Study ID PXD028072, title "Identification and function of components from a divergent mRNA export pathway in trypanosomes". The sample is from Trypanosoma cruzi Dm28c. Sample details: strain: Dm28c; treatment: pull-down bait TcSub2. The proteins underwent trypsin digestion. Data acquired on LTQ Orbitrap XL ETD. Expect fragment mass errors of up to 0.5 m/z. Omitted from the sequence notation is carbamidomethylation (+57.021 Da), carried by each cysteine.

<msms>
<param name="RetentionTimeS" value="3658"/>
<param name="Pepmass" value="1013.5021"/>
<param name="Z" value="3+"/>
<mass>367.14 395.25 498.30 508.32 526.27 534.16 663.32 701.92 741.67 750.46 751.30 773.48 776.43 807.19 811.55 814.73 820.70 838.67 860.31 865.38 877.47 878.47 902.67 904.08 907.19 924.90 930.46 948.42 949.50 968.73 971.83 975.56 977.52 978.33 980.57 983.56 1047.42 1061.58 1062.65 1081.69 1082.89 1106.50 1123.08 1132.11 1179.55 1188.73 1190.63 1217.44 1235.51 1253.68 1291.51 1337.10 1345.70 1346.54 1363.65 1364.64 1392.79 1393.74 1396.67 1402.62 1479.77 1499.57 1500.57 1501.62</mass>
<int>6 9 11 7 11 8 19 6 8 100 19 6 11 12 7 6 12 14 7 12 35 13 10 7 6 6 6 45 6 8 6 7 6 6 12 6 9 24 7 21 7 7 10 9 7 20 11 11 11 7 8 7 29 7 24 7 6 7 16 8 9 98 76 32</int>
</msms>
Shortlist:
  EPAHGIMEQIEQPVSTTELATIENATTK | near certain
Elemental formula: C129H212N34O48S
Precursor error: -2.3 ppm
Share of listed intensity explained: 44%
Cleavages seen: 14 of 27
Neutral mass: 3037.484 Da
Peak identities:
mz,ion
534.16,y5
663.32,y6
776.43,y7
838.67,y16++
865.38,b8
877.47,y8
878.47,y8 isotope
902.67,y17++
924.90,b17++
930.46,y9-H2O
948.42,y9
949.50,y9 isotope
980.57,b18-H2O++
1061.58,y10
1062.65,y10 isotope
1081.69,b20++
1106.50,b10
1123.08,b21-H2O++
1132.11,b21++
1179.55,b22-H2O++
1188.73,b22++
1190.63,y11
1217.44,y22++ or b11-H2O
1235.51,b11
1345.70,b25++ or b12-H2O
1363.65,b12
1364.64,b12 isotope
1392.79,y13
1396.67,b26++
1479.77,y14